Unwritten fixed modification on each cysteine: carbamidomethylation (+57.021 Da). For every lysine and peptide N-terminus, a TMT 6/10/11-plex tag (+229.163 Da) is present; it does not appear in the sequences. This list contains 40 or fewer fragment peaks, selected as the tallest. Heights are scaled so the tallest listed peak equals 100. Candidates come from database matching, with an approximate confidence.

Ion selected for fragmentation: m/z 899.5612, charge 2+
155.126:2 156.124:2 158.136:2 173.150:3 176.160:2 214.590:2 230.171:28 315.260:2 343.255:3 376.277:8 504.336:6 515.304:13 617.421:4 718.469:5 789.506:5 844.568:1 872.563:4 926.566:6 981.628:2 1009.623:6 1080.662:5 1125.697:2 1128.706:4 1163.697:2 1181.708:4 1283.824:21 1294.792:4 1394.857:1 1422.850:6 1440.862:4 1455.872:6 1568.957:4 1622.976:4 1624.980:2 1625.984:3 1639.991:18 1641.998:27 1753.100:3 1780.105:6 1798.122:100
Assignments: 376.277 -> y1 +K | 504.336 -> y2 +Q | 617.421 -> y3 +L | 718.469 -> y4 +T | 789.506 -> y5 +A | 926.566 -> y6 +H | 1283.824 -> y7 +K | 1455.872 -> y9 +GD | 343.255 -> b1 +L | 515.304 -> b3 +GD | 872.563 -> b4 +K | 1009.623 -> b5 +H | 1080.662 -> b6 +A | 1181.708 -> b7 +T | 1294.792 -> b8 +L | 1422.850 -> b9 +Q | 1163.697 -> b7-H2O | 315.260 -> a1 | 844.568 -> a4 | 981.628 -> a5 | 1394.857 -> a9 | 1798.122 -> p | 230.171 -> intact tag
Proposed sequence: LGDKHATLQK
Estimated confidence: 0.99
Runners-up: -
PTMs: only the fixed ones
Bonds covered: 8 of 9
Protein: Transcription intermediary factor 1-beta (TRIM28, Q13263)
Residues: 263-272
Measured neutral mass: 1797.108 Da
Order not shown by the fragments: G2-D3

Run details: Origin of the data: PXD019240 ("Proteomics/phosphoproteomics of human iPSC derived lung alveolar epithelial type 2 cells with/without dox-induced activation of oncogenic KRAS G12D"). Sample species: Homo sapiens. Recorded for this sample: strain: iPSC line with NKX2-1 GFP and SFTPC tdTomato reporters; material: iPSC-derived alveolar epithelial type 2 cells; genotype: doxycycline-inducible KRAS G12D in AAVS1; extract: whole proteome; tmt mix: doxycycline vs vehicle. Proteins were digested with trypsin. The mass spectrometer used for acquisition was Q Exactive HF-X. Fragment peaks have been charge-reduced to 1+ wherever their charge could be determined.